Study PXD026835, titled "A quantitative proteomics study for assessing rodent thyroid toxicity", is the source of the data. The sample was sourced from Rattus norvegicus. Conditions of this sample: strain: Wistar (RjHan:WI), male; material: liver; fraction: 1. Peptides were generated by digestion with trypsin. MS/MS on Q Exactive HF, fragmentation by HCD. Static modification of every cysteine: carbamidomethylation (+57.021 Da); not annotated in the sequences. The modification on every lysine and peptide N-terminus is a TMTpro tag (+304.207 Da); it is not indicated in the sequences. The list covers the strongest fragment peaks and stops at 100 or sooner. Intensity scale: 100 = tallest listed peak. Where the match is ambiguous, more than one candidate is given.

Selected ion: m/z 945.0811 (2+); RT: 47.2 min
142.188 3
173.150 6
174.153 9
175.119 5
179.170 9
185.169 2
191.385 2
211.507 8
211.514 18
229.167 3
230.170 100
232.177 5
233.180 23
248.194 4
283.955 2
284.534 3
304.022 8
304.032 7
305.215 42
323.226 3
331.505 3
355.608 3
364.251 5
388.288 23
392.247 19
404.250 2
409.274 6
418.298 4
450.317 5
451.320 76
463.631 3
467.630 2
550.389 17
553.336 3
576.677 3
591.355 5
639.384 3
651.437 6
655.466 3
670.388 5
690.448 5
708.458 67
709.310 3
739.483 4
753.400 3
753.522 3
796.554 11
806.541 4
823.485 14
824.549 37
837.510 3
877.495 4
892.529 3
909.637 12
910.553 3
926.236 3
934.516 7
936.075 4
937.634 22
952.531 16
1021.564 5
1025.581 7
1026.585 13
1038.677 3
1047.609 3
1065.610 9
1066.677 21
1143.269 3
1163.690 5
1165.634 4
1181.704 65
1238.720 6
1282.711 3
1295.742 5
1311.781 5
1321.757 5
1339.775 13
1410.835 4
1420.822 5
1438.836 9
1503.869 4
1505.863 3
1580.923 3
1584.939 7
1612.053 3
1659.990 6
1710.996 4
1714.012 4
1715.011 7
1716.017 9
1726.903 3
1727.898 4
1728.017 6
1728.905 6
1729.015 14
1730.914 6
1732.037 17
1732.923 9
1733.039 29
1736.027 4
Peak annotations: y1+ +K = 451.32 | y2+ +V = 550.39 | y3+ +T = 651.44 | y4+ +G = 708.46 | y5+ +D = 823.49 | y6+ +E = 952.53 | y7+ +I = 1065.61 | b1+ +S = 392.25 | b2+ +K = 824.55 | b3+ +I = 937.63 | b4+ +E = 1066.68 | b5+ +D = 1181.70 | b5++ = 591.36 | b6+ +G = 1238.72 | b7+ +T = 1339.78 | b7++ = 670.39 | b8+ +V = 1438.84 | y4-H2O+ = 690.45 | y6-H2O+ = 934.52 | y7-H2O+ = 1047.61 | b2-H2O+ = 806.54 | b5-H2O+ = 1163.69 | b7-H2O+ = 1321.76 | b8-H2O+ = 1420.82 | a1+ = 364.25 | a2+ = 796.55 | a3+ = 909.64 | a4+ = 1038.68 | a7+ = 1311.78 | p-H2O++ = 936.08 | tag ion = 305.22
Match: SKIEDGTVK, high
Explained intensity: 51%; Bonds covered: 8 of 8; Neutral mass: 1888.148 Da